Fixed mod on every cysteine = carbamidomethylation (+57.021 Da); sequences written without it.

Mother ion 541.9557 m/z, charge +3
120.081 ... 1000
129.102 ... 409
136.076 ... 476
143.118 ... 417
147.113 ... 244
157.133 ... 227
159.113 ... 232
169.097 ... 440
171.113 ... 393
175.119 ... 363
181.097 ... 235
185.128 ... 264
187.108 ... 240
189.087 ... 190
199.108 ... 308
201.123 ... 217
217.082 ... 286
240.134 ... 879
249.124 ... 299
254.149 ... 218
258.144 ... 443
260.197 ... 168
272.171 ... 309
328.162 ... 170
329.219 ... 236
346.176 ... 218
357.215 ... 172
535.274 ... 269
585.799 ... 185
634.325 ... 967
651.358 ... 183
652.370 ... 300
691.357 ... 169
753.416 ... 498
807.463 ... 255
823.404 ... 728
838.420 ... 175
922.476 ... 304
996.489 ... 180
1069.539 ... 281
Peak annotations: y1 +R 175.119, y2 +P 272.171, y5 +EHL 651.358, y7 +GD 823.404, y8 +V 922.476, y9 +F 1069.539, y9^2+ 535.274, y10^2+ +T 585.799, y11^2+ +P 634.325, b2 +VS 187.108, b3 +A 258.144, b4 +V 357.215, b2-18 169.097, b3-18 240.134, a2 159.113, a4 329.219, internal AV-28 143.118, internal AV 171.113, internal PT-18 181.097, internal PT 199.108, internal TF 249.124, internal PTF 346.176, imm F 120.081
ID: VSAVPTFVGDEHLPR - 99%
Modifications: none
Explained intensity: 67%
Bonds covered: 10 of 14
Residues whose order the peaks leave open: V1-S2, G9-D10, E11-L13

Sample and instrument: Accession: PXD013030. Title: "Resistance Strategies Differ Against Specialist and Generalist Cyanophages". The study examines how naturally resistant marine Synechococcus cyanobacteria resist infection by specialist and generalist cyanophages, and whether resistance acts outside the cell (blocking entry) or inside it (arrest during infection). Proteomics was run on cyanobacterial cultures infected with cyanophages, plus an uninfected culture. Sample conditions: organism: Synechococcus; treatment: cyanophage infection. Protein cleavage by trypsin. Which instrument and fragmentation? Q Exactive and HCD.